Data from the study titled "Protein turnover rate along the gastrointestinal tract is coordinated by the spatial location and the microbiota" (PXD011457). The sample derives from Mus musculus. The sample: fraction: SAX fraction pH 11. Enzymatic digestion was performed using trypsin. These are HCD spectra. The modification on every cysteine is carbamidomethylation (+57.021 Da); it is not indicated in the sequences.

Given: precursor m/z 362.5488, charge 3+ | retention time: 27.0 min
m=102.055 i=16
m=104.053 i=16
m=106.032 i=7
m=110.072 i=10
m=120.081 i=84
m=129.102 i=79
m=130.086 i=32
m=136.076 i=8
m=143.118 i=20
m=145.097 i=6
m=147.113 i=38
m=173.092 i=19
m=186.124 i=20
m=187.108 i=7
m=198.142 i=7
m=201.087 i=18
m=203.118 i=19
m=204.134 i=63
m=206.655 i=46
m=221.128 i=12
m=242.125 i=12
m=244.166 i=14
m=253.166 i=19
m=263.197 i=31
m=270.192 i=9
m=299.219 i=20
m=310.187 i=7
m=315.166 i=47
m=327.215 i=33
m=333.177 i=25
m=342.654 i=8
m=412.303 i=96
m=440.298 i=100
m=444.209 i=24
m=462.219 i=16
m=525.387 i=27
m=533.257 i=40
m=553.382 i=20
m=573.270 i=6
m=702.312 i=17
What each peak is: {"y1": 147.113, "y2": 204.134, "y3": 333.177, "y4": 462.219, "y5": 533.257, "b2": 270.192, "b3": 327.215, "b4": 440.298, "b5": 553.382, "y1-H2O": 129.102, "y1-NH3": 130.086, "y2-H2O": 186.124, "y2-NH3": 187.108, "y3-H2O": 315.166, "y4-H2O": 444.209, "b2-NH3": 253.166, "b3-NH3": 310.187, "a3": 299.219, "a4": 412.303, "a5": 525.387, "int. AE-CO": 173.092, "int. AE": 201.087, "immonium E": 102.055}
Rank 1: IRGLIAEEGK, 99%
Bonds covered: 8 of 9; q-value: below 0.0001; Protein: TBC1 domain family member 8B (Tbc1d8b, A3KGB4); Protein positions: 119-128; Taxon: Mus musculus; Observed mass: 1084.625 Da; Order not shown by the fragments: I1-R2